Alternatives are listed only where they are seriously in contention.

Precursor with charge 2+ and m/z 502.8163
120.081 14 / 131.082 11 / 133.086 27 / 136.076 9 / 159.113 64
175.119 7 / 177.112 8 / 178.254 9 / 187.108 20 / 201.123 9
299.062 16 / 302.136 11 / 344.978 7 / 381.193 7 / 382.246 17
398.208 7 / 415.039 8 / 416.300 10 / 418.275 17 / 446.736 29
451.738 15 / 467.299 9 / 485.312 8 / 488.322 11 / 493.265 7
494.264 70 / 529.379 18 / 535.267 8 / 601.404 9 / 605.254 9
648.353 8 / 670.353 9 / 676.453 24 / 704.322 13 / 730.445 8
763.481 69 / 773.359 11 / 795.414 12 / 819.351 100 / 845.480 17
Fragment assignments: 120.081: immonium F, 175.119: y1, 382.246: y6++, 416.300: y3, 467.299: y8++, 529.379: y4, 676.453: y5, 763.481: y6
Best candidate: AGISFIIKR
ID confidence: 99%
Alternative assignments: none found
Mods: none
Monoisotopic mass: 1003.6179 Da
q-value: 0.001
Protein: General transcription factor II-I (GTF2I, P78347)
Organism: Homo sapiens
Observed mass: 1003.618 Da

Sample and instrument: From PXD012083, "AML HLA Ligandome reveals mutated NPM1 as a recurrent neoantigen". Sampled organism(s): Homo sapiens. Conditions of this sample: clinical group: acute myeloid leukemia; extract: HLA-bound peptides (immunoprecipitation). Protease digestion: not performed. Which fragmentation method? HCD.